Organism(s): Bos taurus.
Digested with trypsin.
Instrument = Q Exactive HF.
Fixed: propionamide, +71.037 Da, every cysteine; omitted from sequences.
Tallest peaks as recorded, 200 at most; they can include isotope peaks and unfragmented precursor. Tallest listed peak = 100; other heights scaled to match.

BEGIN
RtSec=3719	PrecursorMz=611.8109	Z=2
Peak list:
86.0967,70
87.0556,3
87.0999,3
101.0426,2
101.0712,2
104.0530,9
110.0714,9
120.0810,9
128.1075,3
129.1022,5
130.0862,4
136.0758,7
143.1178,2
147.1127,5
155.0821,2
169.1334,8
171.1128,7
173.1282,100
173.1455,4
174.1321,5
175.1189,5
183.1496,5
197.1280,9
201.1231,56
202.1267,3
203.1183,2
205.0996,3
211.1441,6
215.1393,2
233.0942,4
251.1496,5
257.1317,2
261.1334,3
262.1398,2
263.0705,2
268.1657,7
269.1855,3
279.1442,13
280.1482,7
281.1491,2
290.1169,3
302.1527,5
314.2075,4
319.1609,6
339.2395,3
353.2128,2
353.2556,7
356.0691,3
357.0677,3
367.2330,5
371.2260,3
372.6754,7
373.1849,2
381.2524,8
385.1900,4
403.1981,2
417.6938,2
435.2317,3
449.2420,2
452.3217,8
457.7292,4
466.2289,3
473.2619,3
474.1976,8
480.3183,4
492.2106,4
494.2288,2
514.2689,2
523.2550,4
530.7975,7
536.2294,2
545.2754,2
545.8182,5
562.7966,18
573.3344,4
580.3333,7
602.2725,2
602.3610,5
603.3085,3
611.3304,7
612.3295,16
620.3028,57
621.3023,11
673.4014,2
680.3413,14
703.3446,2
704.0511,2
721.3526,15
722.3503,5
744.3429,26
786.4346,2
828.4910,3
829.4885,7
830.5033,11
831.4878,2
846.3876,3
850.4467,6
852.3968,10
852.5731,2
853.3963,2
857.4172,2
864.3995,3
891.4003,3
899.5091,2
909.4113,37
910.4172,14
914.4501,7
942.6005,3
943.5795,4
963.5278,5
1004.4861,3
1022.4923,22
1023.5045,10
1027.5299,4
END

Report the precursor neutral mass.
Using (m/z − 1.00728) × 2, the mass is 1221.607 Da.

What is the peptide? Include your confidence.
SILGMTPGFGDK
Posterior probability: 0.99

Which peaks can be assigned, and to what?
86.0967,L/I immonium
87.0999,L/I immonium 13C
104.0530,M immonium
120.0810,F immonium
129.1022,y1-H2O
130.0862,y1-NH3
143.1178,LG-CO internal
147.1127,y1
155.0821,PG internal
171.1128,LG internal
173.1282,a2
174.1321,a2 13C
201.1231,b2
202.1267,b2 13C
205.0996,MT-CO internal
233.0942,MT internal
290.1169,GMT internal
302.1527,LGM internal
314.2075,b3
319.1609,y3
371.2260,b4
403.1981,LGMT internal
417.6938,y8-H2O²⁺
466.2289,y4
474.1976,PGFGD internal
523.2550,y5
620.3028,y6
621.3023,y6 13C
703.3446,y7-H2O
721.3526,y7
722.3503,y7 13C
852.3968,y8
853.3963,y8 13C
891.4003,y9-H2O
909.4113,y9
910.4172,y9 13C
1004.4861,y10-H2O
1022.4923,y10
1023.5045,y10 13C

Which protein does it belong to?
Glutamate dehydrogenase 1, mitochondrial (GLUD1, P00366), residues 291 to 302.